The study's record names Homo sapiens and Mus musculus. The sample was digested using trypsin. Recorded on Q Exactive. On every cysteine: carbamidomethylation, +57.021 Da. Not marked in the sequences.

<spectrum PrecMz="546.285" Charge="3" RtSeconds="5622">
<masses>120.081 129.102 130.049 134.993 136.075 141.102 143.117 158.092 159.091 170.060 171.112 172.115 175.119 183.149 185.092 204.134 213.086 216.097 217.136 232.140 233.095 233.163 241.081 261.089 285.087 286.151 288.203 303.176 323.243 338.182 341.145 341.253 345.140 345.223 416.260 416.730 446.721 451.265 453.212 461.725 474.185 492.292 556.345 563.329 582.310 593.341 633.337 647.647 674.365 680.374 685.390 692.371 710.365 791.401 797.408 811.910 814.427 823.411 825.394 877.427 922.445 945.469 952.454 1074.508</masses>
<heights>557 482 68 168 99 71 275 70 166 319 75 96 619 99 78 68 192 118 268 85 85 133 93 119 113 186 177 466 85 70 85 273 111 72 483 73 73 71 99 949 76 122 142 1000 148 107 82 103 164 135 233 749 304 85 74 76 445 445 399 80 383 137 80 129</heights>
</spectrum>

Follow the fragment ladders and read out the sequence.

The precursor is at m/z 546.285, its charge is 3+, and its neutral mass is 1635.833 Da.

From the C-terminus, the y series, with water plus one proton (19.018) as its origin:
y1 175.119: +156.101 = R
y2 303.176: +128.057 = Q
y3 416.260: +113.084 = L/I
y4 563.329: +147.069 = F
y5 692.371: +129.042 = E
y6 823.411: +131.040 = M
y7 952.454: +129.043 = E
Spacing between the final y ion and MH+: 684.39 = a gap, not read here

Here is the b series, read from the N-terminus and starting from a proton (1.007):
b ion 341.253: +340.246 = a gap, not read here
b ion 556.345: +215.092 = perhaps N + T, or Q + S (order unknown)
b ion 685.390: +129.045 = E
b ion 814.427: +129.037 = E
b ion 945.469: +131.042 = M
b ion 1074.508: +129.039 = E

These singly charged ions give only part of the sequence: [340.246 Da][215.092 Da]EEMEFLQR. L is written for L/I.

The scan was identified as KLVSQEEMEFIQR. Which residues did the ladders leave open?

340.246 Da is KLV, whose residues add up to 340.247.
215.092 Da is SQ, whose residues add up to 215.091.
Total: 1635.829 Da calculated, 1635.833 Da from the precursor.

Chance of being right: 99%
Explained peaks:
m/z 175.119: y1
m/z 303.176: y2
m/z 416.260: y3
m/z 563.329: y4
m/z 692.371: y5
m/z 823.411: y6
m/z 952.454: y7
m/z 341.253: b3
m/z 556.345: b5
m/z 685.390: b6
m/z 814.427: b7
m/z 945.469: b8
m/z 1074.508: b9
m/z 158.092: y1-NH3
m/z 286.151: y2-NH3
m/z 674.365: y5-H2O
m/z 323.243: b3-H2O
m/z 797.408: b7-NH3
m/z 216.097: int. SQ
m/z 233.095: int. EM-CO
m/z 261.089: int. EM
m/z 345.140: int. SQE
m/z 474.185: int. SQEE
m/z 120.081: F immonium